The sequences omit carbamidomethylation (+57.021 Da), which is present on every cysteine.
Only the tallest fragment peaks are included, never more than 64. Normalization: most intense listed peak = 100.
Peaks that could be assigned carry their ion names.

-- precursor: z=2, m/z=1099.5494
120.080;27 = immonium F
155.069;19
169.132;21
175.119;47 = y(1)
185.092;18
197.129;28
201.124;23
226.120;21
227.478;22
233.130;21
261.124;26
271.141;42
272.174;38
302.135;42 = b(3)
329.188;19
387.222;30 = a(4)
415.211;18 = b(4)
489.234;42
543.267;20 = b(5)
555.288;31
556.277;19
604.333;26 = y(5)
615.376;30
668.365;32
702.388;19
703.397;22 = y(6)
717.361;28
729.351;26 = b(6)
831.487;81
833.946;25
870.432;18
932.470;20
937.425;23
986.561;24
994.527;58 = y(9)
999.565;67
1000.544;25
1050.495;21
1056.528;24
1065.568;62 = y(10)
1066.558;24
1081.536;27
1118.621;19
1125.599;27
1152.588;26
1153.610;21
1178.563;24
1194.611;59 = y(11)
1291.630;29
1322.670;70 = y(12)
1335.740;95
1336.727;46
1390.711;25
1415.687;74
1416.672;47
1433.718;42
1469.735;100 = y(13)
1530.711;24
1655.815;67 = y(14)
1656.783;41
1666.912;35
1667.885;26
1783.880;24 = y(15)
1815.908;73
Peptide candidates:
1. VSDIQWFQEAYGAVTQTVR - confident, 99%
Mods: none
Formula: C99H148N26O31
Mass error: +1.8 ppm
Bond coverage: 11 of 18
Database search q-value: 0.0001
Source protein: Phosphomevalonate kinase (PMVK, Q2KIU2)
Residues: 112-130
Taxon: Bos taurus
Neutral mass: 2197.084 Da

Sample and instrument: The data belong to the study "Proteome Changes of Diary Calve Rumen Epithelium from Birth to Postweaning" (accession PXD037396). Material from Bos taurus was analysed. Sample details: strain: Holstein; material: rumen epithelium. Protease: trypsin. MS/MS on Q Exactive HF, fragmentation by HCD.